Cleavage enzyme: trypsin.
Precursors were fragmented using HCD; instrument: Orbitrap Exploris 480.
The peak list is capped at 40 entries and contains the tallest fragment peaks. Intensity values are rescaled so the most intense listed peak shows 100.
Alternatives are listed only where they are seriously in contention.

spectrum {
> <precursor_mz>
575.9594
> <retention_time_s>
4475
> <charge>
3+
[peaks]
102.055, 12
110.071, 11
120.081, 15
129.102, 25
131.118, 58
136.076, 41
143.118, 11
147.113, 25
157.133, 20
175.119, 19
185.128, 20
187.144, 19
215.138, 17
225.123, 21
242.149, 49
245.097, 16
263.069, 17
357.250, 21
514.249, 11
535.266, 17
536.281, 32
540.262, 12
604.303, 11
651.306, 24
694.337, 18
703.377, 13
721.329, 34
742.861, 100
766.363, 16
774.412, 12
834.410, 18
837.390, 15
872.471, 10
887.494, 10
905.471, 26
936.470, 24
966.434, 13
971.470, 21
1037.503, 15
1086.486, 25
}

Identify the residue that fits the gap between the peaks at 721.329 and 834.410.
gap=113.081; residue=leucine or isoleucine (L/I); residue mass=113.084

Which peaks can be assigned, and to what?
- y1, 175.119
- y4, 535.266
- y6, 721.329
- y7, 834.410
- y8, 971.470
- y12^2+, 694.337
- y13^2+, 742.861
- b2, 242.149
- b2-17, 225.123
- PSTID internal, 514.249
- PSTIDH internal, 651.306
- imm. H, 110.071

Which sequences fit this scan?
- LQPSTIDHLADC(cam)SLR (confident)

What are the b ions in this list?
b2.